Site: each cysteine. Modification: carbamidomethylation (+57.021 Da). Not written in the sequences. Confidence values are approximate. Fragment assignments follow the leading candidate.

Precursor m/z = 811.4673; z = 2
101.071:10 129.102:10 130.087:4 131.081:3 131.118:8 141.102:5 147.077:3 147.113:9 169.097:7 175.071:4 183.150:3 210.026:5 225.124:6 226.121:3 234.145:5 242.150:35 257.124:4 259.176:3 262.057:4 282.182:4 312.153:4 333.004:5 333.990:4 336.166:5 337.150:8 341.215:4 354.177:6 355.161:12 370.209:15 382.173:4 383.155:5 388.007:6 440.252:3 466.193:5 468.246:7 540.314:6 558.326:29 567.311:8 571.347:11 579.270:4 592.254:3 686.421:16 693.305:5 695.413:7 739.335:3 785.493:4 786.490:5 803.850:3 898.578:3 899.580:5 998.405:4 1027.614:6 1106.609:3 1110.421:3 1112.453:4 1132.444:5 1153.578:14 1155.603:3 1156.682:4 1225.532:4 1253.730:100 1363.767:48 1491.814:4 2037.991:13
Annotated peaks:
147.113 → y1
558.326 → y6
686.421 → y7
785.493 → y8
898.578 → y9
1027.614 → y10
242.150 → b2
370.209 → b3
129.102 → y1-18
130.087 → y1-17
540.314 → y6-18
1363.767 → y14-17
1491.814 → y15-17
225.124 → b2-17
226.121 → int. PGA
354.177 → int. QQP
355.161 → int. PGAE
468.246 → int. PGAEL
567.311 → int. PGAELV
101.071 → imm(Q)
Candidate: LQQPGAELVKPGASVK [confident, 99%]
PTMs: none
Share of listed intensity explained: 43%
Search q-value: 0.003

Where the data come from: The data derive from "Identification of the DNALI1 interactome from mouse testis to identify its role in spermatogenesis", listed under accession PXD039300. Sample from Mus musculus. Conditions of this sample: material: testis; genotype: wild type; treatment: anti-DNALI1 immunoprecipitation; extract: anti-DNALI1 immunoprecipitate; method: Orbitrap Fusion HCD DDA. Digestion of the proteins employed trypsin. Note that fragments of known charge are reported as if singly charged.